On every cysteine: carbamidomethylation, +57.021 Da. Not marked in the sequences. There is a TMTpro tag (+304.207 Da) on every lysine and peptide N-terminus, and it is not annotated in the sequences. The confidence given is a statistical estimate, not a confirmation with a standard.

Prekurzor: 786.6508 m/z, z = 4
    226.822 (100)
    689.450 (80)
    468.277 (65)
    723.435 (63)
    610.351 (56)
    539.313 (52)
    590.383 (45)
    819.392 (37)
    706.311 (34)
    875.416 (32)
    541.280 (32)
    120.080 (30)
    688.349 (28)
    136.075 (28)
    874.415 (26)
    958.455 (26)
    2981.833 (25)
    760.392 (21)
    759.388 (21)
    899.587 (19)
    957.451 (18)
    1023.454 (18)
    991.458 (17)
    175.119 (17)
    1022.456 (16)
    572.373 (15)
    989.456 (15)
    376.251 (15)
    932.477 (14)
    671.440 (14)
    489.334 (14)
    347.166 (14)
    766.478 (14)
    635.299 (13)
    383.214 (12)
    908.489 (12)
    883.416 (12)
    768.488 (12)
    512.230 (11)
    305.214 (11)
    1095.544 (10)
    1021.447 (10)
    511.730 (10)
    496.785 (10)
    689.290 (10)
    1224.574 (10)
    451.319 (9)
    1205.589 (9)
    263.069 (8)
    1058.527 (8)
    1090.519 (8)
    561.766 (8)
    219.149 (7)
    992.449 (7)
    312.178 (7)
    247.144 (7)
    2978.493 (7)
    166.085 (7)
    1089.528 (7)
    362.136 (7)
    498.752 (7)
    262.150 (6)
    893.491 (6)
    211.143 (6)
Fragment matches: 175.119: y1 +R, 262.150: y2 +S, 706.311: y6, 819.392: y7 +L, 932.477: y8 +I, 1095.544: y9 +Y, 1224.574: y10 +E, 376.251: b1 +A, 489.334: b2 +I, 590.383: b3 +T, 689.450: b4 +V, 899.587: b6 +PI, 689.290: y6-NH3, 572.373: b3-H2O, 671.440: b4-H2O, 768.488: b5-H2O, 136.075: Y immonium, 305.214: cleaved tag
Candidates:
1. AITVPIYQNNTADDVEYILNNSESR (0.99)
Mass error: -0.1 ppm
Explained intensity: 30%
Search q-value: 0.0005
Protein: Long-chain fatty-acid-CoA ligase (Bd3149, Q6MIK6)
Position in protein: 84-108
Species: Bdellovibrio bacteriovorus

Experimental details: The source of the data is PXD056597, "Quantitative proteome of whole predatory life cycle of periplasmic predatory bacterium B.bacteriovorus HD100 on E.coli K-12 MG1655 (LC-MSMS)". Sampled organism(s): Bdellovibrio bacteriovorus HD100. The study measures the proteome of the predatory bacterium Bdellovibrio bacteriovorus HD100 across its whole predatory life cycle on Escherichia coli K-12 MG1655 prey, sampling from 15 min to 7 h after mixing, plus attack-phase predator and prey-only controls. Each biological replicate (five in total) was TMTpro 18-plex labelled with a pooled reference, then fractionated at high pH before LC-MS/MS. Experimental condition: strain: HD100 and K-12 MG1655; material: cell pellet; genotype: wild type; medium: Ca/HEPES buffer. Peptides were generated by digestion with trypsin. The measurements were made on Orbitrap Fusion Lumos.